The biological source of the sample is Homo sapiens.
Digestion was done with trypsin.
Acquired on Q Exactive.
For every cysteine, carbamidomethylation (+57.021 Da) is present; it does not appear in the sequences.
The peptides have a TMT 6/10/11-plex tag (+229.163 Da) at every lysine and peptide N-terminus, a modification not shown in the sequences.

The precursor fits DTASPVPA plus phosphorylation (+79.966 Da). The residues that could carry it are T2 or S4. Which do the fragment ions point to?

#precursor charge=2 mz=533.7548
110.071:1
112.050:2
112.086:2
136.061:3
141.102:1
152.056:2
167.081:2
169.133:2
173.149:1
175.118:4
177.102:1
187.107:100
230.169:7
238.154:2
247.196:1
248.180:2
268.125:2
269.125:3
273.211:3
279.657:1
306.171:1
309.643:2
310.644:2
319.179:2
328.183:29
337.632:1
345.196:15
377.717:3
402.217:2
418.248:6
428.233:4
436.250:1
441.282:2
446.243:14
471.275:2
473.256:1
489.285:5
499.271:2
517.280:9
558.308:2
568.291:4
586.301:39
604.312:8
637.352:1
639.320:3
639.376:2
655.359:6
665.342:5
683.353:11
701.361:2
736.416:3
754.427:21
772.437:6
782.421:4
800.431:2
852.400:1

Fits S4, not T2: b2 at 446.243 and b3 at 517.280. The modification is located at S4, i.e. DTAS[+79.9663]PVPA.

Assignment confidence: 99%
Annotation: y2 at 187.11 | b1 at 345.20 | b2 at 446.24 | b3 at 517.28 | b2-H2O at 428.23 | b3-H2O at 499.27 | b4-H3PO4 at 586.30 | b5-H3PO4 at 683.35 | b6-H3PO4 at 782.42 | a2 at 418.25 | a3 at 489.29 | whole tag at 230.17